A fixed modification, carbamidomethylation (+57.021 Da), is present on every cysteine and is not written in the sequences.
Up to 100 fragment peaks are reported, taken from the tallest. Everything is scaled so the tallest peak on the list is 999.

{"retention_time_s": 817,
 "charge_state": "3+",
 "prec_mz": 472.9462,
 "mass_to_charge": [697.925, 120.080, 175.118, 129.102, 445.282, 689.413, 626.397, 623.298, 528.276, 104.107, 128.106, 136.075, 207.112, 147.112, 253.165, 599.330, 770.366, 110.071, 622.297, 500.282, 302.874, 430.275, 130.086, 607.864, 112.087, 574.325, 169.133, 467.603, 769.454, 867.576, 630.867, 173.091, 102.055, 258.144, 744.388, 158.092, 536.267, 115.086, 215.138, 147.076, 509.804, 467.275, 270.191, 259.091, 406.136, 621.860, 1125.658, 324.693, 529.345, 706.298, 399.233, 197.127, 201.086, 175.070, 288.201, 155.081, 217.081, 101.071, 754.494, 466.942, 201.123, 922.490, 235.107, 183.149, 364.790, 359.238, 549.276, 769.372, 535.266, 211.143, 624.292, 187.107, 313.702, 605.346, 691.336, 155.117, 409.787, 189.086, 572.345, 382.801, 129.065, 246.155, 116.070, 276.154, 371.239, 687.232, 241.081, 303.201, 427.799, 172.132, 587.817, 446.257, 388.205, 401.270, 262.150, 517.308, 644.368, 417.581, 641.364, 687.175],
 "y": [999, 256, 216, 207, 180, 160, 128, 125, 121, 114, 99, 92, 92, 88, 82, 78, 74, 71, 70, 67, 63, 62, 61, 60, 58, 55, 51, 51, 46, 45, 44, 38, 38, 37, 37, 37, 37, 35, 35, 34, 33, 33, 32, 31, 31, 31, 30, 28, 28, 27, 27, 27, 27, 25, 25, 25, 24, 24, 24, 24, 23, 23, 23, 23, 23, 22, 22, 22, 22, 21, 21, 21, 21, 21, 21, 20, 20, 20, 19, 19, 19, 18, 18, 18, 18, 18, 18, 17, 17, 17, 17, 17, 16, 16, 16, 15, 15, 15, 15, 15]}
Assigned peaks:
102.055	Imm-E
112.087	Imm-R-NH3
158.092	y1-NH3
175.118	y1
246.155	y2
253.165	b2-NH3
270.191	b2
313.702	y6^2
359.238	y3
371.239	a3
399.233	b3
430.275	y4
466.942	parent-H2O^3
467.275	parent-NH3^3
509.804	y9^2
529.345	y5
574.325	y10^2
621.860	b11^2
626.397	y6
754.494	y7
867.576	y8
Assignment: LREELKPVALAR with a sodium ion in place of a proton (+21.982 Da) (unlocalised)
Estimated confidence: 0.90
Other possibilities: none
Protein's organism: Mus musculus

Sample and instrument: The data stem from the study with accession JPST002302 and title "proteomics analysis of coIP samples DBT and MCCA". The sample was prepared from Mus musculus. Sample details: genotype: wild type; treatment: anti-DBT antibody pull-down. Digestion protease: trypsin. Measured on Q Exactive (HCD).